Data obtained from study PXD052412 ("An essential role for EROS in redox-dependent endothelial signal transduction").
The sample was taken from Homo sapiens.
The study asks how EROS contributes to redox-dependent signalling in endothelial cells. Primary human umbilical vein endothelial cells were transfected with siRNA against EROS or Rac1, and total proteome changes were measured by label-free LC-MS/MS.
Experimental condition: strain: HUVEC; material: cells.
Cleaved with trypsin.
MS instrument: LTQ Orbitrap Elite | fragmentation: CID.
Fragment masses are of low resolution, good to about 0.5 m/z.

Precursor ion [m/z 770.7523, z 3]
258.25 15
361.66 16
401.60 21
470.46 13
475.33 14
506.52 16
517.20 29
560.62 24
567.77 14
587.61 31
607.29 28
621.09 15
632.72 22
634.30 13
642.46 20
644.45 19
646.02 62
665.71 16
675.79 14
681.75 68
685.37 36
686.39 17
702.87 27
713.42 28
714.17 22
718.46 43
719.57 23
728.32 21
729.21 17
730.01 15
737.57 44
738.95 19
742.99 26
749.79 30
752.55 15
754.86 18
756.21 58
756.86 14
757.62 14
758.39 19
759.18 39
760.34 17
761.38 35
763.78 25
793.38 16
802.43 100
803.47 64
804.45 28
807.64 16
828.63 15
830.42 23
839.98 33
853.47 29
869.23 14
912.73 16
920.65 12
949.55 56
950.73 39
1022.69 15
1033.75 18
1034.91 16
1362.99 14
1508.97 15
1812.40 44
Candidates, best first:
1. GPIPSELLLIGEAAFPVMVNDK, fairly confident
PTMs: none; Calculated monoisotopic mass: 2309.2341 Da; Precursor error: +0.4 ppm; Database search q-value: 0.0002; Organism: Homo sapiens; Measured neutral mass: 2309.235 Da; Residues the ladder does not order: G1-L8, G11-A13, P16-V17, V19-K22
Explained peaks: 475.33 y4, 802.43 y7, 949.55 y8, 752.55 y14(2+), 807.64 b8, 920.65 b9, 1033.75 b10, 646.02 b13(2+), 681.75 b14(2+), 1508.97 b15, 754.86 b15(2+), 853.47 b17(2+), 950.73 y8+i